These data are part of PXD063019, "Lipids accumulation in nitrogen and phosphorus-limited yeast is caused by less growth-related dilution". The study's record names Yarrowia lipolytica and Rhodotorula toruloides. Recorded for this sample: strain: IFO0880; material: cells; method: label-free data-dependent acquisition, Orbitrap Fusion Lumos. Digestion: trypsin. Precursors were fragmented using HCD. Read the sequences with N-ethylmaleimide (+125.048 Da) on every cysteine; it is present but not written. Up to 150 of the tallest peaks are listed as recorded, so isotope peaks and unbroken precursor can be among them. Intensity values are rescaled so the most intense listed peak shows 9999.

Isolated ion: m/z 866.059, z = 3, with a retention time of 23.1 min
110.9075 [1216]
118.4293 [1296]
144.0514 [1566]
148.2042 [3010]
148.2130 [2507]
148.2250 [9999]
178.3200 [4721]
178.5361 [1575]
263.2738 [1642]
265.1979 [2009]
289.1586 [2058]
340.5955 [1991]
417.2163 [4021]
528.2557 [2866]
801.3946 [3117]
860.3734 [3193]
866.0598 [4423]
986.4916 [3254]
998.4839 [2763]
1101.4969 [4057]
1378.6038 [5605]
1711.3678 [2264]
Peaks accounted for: y3 (289.16), y4 (417.22), y7 (801.39), y9 (986.49), y10 (1101.50), y13 (1378.60), b10 (998.48), b11^2+ (528.26), precursor-NH3^3+ (860.37), precursor^3+ (866.06)
Top hit: APQHGQGPPQGYGGYDGQQQQQGGR (90%)
Modified residues: none; Formula: C108H158N38O38; Explained intensity: 51%; Bonds covered: 8 of 24; Measured neutral mass: 2595.155 Da; Residues whose order the peaks leave open: A1-Q10, G13-Y15, G17-Q18, G23-R25